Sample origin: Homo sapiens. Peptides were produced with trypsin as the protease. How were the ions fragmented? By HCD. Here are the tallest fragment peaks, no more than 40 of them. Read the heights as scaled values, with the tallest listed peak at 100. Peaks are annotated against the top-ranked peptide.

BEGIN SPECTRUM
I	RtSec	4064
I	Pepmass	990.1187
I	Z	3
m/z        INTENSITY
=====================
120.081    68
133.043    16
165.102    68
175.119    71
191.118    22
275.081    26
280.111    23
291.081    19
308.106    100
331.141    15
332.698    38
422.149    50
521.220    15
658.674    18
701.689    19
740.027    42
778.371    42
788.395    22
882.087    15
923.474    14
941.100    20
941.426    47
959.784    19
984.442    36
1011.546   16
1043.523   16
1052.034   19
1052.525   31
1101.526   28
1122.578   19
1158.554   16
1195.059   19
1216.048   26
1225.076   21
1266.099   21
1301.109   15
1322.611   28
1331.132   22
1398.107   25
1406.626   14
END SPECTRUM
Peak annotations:
y1+: 175.119
y5++: 332.698
y8+: 1011.546
y12++: 788.395
y16++: 1052.034
y21++: 1331.132
y22+++: 941.100
b2+: 308.106
b3+: 422.149
b4+: 521.220
y7-NH3+: 923.474
y9-NH3+: 1122.578
y16-NH3++: 1043.523
y18-NH3++: 1158.554
y19-NH3++: 1216.048
y21-NH3++: 1322.611
a2+: 280.111
precursor-NH3+++: 984.442
internal C[+57.0215]N: 275.081
imm F: 120.081
imm C(cam): 133.043
y22+++ iso1: 941.426
Matches:
  FC[+57.0215]NVDDDELREYC[+57.0215]IQAFESFVRR, probable, 90%
Chemical formula: C128H190N36O42S2; Calculated monoisotopic mass: 2967.3280 Da; Precursor mass error: +2.1 ppm; Matched intensity: 61%; Neutral mass: 2967.334 Da; Stretches of unproven order: E8-E11, Y12-Q15, A16-E18, S19-R22